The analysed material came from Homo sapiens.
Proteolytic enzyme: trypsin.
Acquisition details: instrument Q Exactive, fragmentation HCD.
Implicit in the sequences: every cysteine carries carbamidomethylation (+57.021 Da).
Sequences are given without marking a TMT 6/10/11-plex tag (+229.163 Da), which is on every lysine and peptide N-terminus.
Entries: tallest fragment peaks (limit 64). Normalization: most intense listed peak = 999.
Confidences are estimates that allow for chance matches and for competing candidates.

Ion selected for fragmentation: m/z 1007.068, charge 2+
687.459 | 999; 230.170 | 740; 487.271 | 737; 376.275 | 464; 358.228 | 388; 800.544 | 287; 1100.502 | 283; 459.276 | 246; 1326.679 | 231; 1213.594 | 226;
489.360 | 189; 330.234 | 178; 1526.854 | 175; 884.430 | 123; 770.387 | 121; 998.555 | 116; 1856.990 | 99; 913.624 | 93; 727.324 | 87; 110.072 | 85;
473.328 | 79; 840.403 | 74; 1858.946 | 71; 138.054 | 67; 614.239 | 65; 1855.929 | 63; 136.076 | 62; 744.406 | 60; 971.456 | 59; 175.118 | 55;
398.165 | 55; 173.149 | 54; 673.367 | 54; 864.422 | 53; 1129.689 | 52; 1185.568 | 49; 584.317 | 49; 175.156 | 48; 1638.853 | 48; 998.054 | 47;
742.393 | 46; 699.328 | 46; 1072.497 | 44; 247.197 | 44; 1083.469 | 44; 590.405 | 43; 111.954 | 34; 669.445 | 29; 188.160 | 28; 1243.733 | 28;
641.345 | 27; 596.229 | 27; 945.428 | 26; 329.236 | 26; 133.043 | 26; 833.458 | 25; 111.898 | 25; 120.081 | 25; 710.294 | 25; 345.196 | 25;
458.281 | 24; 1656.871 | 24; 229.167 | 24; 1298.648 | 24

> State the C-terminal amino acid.
Lysine (K)

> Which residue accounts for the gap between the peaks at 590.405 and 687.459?
The distance between the peaks is 97.054, which fits the residue mass of proline (P), 97.053.

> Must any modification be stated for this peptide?
No modification to report.

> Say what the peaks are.
y(1) +K (376.275); y(2) +L (489.360); y(3) +T (590.405); y(4) +P (687.459); y(5) +L (800.544); y(6) +I (913.624); y(8) +SE (1129.689); y(9) +N (1243.733); y(12) +PGE (1526.854); b(1) +Q (358.228); b(2) +E (487.271); b(3) +P (584.317); b(4) +G (641.345); b(5) +E (770.387); b(6) +N (884.430); b(7) +S (971.456); b(8) +E (1100.502); b(9) +I (1213.594); b(10) +L (1326.679); y(4)-H2O (669.445); y(13)-NH3 (1638.853); b(8)-NH3 (1083.469); a(1) (330.234); a(2) (459.276); a(5) (742.393); prec-H2O++ (998.054); prec-NH3++ (998.555); int(PGEN) (398.165); int(PGENSE) (614.239); cleaved tag (230.170)

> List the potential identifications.
QEPGENSEILPTLK
Posterior probability: 99%
Alternative assignments: none

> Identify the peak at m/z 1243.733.
Assignment for m/z 1243.733: y(9), i.e. the last 9 residues (NSEILPTLK), charge 1+.

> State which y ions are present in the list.
y1, y2, y3, y4, y5, y6, y8, y9 and y12.

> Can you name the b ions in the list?
b1, b2, b3, b4, b5, b6, b7, b8, b9 and b10.